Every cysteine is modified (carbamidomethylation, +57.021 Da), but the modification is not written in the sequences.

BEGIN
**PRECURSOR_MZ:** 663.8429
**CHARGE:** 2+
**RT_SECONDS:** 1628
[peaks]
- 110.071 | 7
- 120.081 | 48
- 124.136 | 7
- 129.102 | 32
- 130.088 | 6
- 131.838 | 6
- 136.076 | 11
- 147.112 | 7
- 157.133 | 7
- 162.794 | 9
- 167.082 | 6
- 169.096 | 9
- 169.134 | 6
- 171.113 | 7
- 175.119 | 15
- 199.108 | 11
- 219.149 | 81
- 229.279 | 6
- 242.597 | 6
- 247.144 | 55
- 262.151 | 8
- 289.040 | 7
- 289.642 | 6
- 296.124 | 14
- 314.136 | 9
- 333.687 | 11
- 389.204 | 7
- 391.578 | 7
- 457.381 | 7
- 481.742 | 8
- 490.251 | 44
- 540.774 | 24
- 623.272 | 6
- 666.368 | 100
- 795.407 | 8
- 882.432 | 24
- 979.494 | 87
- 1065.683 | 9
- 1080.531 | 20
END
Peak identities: 175.119 -> y1 +R; 262.151 -> y2 +S; 666.368 -> y6; 333.687 -> y6²⁺; 795.407 -> y7 +E; 979.494 -> y9 +PS; 490.251 -> y9²⁺; 540.774 -> y10²⁺ +T; 247.144 -> b2 +FV; 389.204 -> y7-H2O²⁺; 481.742 -> y9-NH3²⁺; 219.149 -> a2; 171.113 -> int VA; 199.108 -> int TP; 296.124 -> int PSE-H2O; 314.136 -> int PSE; 110.071 -> imm H; 120.081 -> imm F
Rank 1: FVTPSEPVAHSR (confidence 99%)
PTMs: none
Molecular formula: C59H91N17O18
Monoisotopic mass: 1325.6728 Da
Precursor error: -1.2 ppm
Bond coverage: 6 of 11
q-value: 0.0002
Protein match: Insulin receptor substrate 4 (IRS4, O14654)
Measured neutral mass: 1325.671 Da

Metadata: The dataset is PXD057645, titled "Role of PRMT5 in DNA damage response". The biological source of the sample is Homo sapiens. The sample: treatment: untreated. The protease here was trypsin. Fragmentation by HCD; spectra measured on Orbitrap Exploris 240.